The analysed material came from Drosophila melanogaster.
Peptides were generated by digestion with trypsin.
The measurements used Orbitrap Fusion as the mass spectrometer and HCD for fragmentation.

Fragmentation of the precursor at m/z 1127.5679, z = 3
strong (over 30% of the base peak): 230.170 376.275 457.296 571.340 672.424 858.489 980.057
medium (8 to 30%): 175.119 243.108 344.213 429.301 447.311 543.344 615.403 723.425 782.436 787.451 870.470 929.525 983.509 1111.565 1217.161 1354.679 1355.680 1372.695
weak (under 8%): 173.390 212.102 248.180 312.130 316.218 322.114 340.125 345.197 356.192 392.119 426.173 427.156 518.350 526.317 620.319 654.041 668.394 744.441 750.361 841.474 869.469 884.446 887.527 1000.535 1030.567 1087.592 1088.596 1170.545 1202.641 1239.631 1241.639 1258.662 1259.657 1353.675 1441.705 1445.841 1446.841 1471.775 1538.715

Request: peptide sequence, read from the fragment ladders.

The precursor, m/z 1127.5679 with charge state 3+, has neutral mass 3379.682 Da.

y series, C-terminal end first, starting from the mass of water plus a proton (19.018):
y1 376.275: +357.257 = K(+229.16)
y2 447.311: +71.036 = A
y3 518.350: +71.039 = A
y4 615.403: +97.053 = P
y5 672.424: +57.021 = G
y6 787.451: +115.027 = D
y7 858.489: +71.038 = A
y8 929.525: +71.036 = A
y9 1030.567: +101.042 = T
y10 1087.592: +57.025 = G
y12 1258.662: +171.070 = a gap that could be G + N
y13 1372.695: +114.033 = N
y14 1471.775: +99.080 = V
Remainder from the last y ion to MH+: 1908.91 = a gap that this step does not resolve

b ladder, starting at 1.007 for a proton, read from the N-terminus:
b1 344.213: +343.206 = N with the terminal +229.16
b2 457.296: +113.083 = L/I
b3 571.340: +114.044 = N
b4 668.394: +97.054 = P
b5 782.436: +114.042 = N
b6 869.469: +87.033 = S
b7 983.509: +114.040 = N
b8 1111.565: +128.056 = Q
b9 1239.631: +128.066 = Q
b10 1353.675: +114.044 = N

The complement of y 1471.775 lies 556.25 from b 1353.675: a gap that this step does not resolve

Together the steps give (+229.16)-NLNPNSNQQN[gap 556.25]VN[gap 171.070]GTAADGPAAK(+229.16), with each open stretch written as its mass. Read L as L or I.

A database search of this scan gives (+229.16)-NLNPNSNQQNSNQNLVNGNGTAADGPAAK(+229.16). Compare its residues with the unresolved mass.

556.25 Da is SNQNL, whose residues add up to 556.261.
171.070 Da is GN, whose residues add up to 171.064.
Calculated mass 3379.687 Da; observed 3379.682 Da.

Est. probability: 99%
Interpreted peaks: b3 (571.340) | y5 (672.424) | tag ion (230.170) | y1 (376.275) | b2 (457.296) | y7 (858.489) | b1 (344.213) | y4 (615.403) | y6 (787.451) | y2 (447.311) | b5 (782.436) | b8 (1111.565) | a2 (429.301) | y8 (929.525) | b7 (983.509) | int NQ (243.108) | y13-NH3 (1355.680) | y13 (1372.695) | y13-H2O (1354.679) | a3 (543.344) | a6 (841.474) | b9 (1239.631) | y3 (518.350) | y12 M+1 (1259.657) | a1 (316.218) | int NP (212.102) | y10 M+1 (1088.596) | b6 (869.469) | y12 (1258.662) | y14 (1471.775) | y10 (1087.592) | y12-NH3 (1241.639) | y9 (1030.567) | b10 (1353.675) | b4 (668.394) | int QNL (356.192)